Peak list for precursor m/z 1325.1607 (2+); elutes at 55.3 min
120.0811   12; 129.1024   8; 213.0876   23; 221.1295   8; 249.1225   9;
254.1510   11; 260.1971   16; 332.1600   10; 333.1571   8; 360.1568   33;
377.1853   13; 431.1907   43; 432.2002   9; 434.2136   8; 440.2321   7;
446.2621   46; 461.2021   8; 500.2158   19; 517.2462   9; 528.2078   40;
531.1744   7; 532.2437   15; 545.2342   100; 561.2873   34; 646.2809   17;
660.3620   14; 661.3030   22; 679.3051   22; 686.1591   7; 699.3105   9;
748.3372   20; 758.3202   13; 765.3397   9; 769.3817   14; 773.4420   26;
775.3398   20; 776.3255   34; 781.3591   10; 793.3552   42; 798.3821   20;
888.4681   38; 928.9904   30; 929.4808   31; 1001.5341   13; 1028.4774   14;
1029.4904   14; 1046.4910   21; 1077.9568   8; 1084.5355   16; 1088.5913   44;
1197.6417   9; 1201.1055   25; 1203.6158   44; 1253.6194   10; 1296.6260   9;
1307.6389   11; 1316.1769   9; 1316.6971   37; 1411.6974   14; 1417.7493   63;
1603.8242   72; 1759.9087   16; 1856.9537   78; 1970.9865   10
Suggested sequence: FTPDFANPGVWTIDSIDLVDGEIK
Confidence: 99%
Chemical formula: C122H181N27O39
Theoretical neutral mass: 2648.3010 Da
Mass error: +2.2 ppm
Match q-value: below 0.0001
From protein: SusE outer membrane protein domain-containing protein (Celly_2431, F0RHI2)
Organism: Cellulophaga lytica
Precursor neutral mass: 2648.307 Da
Order not shown by the fragments: F1-T2, P3-D4, F5-A6, G9-V10, G21-E22, I23-K24
Peaks accounted for:
120.0811   12 (Imm-F); 129.1024   8 (y1-H2O); 213.0876   23 (internal PD); 221.1295   8 (a2); 249.1225   9 (b2);
254.1510   11 (internal PGV); 260.1971   16 (y2); 332.1600   10 (n/a); 333.1571   8 (internal FAN); 360.1568   33 (internal PDF);
377.1853   13 (n/a); 431.1907   43 (internal PDFA); 432.2002   9 (n/a); 434.2136   8 (n/a); 440.2321   7 (internal PGVW);
446.2621   46 (y4); 461.2021   8 (b4); 500.2158   19 (n/a); 517.2462   9 (n/a); 528.2078   40 (n/a);
531.1744   7 (n/a); 532.2437   15 (n/a); 545.2342   100 (internal PDFAN); 561.2873   34 (y5); 646.2809   17 (n/a);
660.3620   14 (y6); 661.3030   22 (b6-H2O); 679.3051   22 (b6); 686.1591   7 (n/a); 699.3105   9 (n/a);
748.3372   20 (n/a); 758.3202   13 (n/a); 765.3397   9 (n/a); 769.3817   14 (n/a); 773.4420   26 (y7);
775.3398   20 (b7-H2O); 776.3255   34 (b7-NH3); 781.3591   10 (n/a); 793.3552   42 (b7); 798.3821   20 (n/a);
888.4681   38 (y8); 928.9904   30 (y17++); 929.4808   31 (n/a); 1001.5341   13 (y9); 1028.4774   14 (b10-H2O);
1029.4904   14 (n/a); 1046.4910   21 (b10); 1077.9568   8 (n/a); 1084.5355   16 (n/a); 1088.5913   44 (y10);
1197.6417   9 (n/a); 1201.1055   25 (y22++); 1203.6158   44 (y11); 1253.6194   10 (n/a); 1296.6260   9 (n/a);
1307.6389   11 (n/a); 1316.1769   9 (precursor-H2O++); 1316.6971   37 (y12); 1411.6974   14 (n/a); 1417.7493   63 (y13);
1603.8242   72 (y14); 1759.9087   16 (y16); 1856.9537   78 (y17); 1970.9865   10 (y18)

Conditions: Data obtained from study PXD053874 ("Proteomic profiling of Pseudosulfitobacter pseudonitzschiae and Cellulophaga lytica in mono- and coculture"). Organisms in this study: Cellulophaga lytica and Pseudosulfitobacter pseudonitzschiae. Cells harvested from RMAR agar plates, lysed in SDS/DTT buffer by sonication, digested using protein aggregation capture on microparticles; nano-LC (nLC1000) Orbitrap Exploris 480 data-dependent MS/MS, label-free quantification with MaxQuant. The sample: material: cells from agar colonies; medium: RMAR agar (1.2% agar). The peptides come from proteins digested with trypsin. Setup: Orbitrap Exploris 480, HCD.